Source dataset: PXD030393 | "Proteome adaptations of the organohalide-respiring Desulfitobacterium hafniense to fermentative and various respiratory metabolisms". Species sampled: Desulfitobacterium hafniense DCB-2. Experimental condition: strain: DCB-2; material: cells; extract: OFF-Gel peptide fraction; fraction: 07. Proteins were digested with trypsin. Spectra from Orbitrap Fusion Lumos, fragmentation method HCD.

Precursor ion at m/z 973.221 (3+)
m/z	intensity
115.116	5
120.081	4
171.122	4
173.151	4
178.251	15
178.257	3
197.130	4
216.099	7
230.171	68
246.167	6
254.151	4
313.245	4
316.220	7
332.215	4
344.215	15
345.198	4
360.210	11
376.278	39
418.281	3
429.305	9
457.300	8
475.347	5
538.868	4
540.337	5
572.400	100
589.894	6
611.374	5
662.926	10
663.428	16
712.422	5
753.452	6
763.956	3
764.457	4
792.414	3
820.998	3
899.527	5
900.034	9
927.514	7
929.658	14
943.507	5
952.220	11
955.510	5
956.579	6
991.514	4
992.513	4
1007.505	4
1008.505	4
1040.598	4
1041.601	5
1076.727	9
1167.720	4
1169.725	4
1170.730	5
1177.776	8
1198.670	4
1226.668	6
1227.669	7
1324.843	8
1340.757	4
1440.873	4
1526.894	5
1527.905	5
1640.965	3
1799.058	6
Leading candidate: [TMT6plex]-NLM[Dioxidation]ATSQIGTLSDFTFK[TMT6plex]PVK[TMT6plex] - 90%
Theoretical neutral mass: 2916.6239 Da | Explained intensity: 67% | Bonds covered: 13 of 19 | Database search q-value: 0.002 | Source protein: Putative cell wall binding repeat 2-containing protein (Dhaf_4483, B8FWI6) | Residues: 494-513 | Organism: Desulfitobacterium hafniense | Observed mass: 2916.641 Da
Fragment matches: 376.278 is y1, 475.347 is y2, 572.400 is y3, 929.658 is y4, 1076.727 is y5, 538.868 is y5++, 1177.776 is y6, 1324.843 is y7, 662.926 is y7++, 1526.894 is y9, 763.956 is y9++, 899.527 is y12++, 344.215 is b1, 457.300 is b2, 792.414 is b5, 1007.505 is b7, 316.220 is a1, 429.305 is a2, 197.130 is internal PV, 216.099 is internal SQ, 753.452 is internal FTFK[TMT6plex], 120.081 is F immonium, 230.171 is cleaved tag, 663.428 is y7++ isotope, 764.457 is y9++ isotope, 900.034 is y12++ isotope, 1008.505 is b7 isotope, 1527.905 is y9 isotope